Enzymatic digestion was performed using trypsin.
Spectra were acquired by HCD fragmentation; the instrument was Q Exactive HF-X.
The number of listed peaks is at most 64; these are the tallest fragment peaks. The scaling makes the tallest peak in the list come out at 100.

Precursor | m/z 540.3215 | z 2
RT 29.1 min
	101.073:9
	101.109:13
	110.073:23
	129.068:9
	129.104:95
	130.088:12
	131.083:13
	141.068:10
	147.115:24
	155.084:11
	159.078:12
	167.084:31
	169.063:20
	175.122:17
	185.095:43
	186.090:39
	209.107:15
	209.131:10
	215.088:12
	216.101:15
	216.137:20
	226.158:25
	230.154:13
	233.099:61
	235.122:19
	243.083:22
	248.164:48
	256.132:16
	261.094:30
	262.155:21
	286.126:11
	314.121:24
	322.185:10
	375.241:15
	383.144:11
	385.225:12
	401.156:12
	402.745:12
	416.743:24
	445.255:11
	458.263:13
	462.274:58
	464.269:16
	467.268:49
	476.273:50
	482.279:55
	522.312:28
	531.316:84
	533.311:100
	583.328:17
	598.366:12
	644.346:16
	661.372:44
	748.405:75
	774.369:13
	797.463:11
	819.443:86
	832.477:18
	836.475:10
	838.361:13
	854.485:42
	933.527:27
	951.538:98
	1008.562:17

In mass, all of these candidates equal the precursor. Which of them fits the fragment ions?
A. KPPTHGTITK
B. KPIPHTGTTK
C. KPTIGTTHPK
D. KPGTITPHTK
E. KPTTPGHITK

KPGTITPHTK (D).

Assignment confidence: 0.99
Explained peaks:
147.12: y1
248.16: y2
385.23: y3
482.28: y4
583.33: y5
797.46: y7
854.49: y8
951.54: y9
476.27: y9^2
226.16: b2
598.37: b6
832.48: b8
416.74: b8^2
933.53: b9
467.27: b9^2
129.10: y1-H2O
130.09: y1-NH3
230.15: y2-H2O
464.27: y4-H2O
836.48: y8-H2O
209.13: b2-NH3
458.26: b9-H2O^2
101.11: a1
531.32: parent-H2O^2
256.13: internal-PGT
110.07: imm(H)